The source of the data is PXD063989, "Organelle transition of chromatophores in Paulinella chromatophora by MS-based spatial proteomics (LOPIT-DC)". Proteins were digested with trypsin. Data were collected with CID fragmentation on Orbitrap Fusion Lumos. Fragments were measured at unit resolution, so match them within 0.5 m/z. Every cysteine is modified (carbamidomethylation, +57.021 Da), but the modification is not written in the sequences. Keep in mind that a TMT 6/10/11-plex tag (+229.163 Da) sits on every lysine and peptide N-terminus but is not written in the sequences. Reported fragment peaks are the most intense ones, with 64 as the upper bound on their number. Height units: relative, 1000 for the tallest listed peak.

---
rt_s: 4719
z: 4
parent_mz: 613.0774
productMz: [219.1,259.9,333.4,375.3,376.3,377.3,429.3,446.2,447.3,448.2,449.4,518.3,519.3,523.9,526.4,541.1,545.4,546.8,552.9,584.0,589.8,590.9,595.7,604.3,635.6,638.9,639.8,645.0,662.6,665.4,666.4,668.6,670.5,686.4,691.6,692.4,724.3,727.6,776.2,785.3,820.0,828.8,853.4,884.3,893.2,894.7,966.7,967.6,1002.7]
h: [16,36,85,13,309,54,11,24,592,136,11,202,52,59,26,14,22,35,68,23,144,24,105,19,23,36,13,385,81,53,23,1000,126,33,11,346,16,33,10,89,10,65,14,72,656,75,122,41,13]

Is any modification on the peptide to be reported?
Nope.

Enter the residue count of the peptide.
It has 15 residues.

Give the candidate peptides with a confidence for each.
FFAEEEKNDSEFAAK
P(correct): 0.99
Not ruled out: n/a

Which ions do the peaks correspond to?
893.2 b11²⁺ | 447.3 y2 | 376.3 y1 | 518.3 y3 | 448.2 y2 M+1 | 670.5 b7²⁺ | 966.7 b12²⁺ | 785.3 b9²⁺ | 333.4 y4²⁺ | 377.3 b1 | 665.4 y4 | 519.3 y3 M+1 | 259.9 y3²⁺ | 546.8 y8-H2O²⁺ | 727.6 b8²⁺ | 666.4 y4 M+1 | 853.4 b5

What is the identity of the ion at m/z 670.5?
The signal at m/z 670.5 is annotated b7²⁺: the first 7 residues (FFAEEEK), charge 2+.

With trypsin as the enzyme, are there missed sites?
1 skipped, after K7.

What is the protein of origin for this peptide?
Phosphoglycerate kinase (pgk, B1X4C3), residues 123 to 137.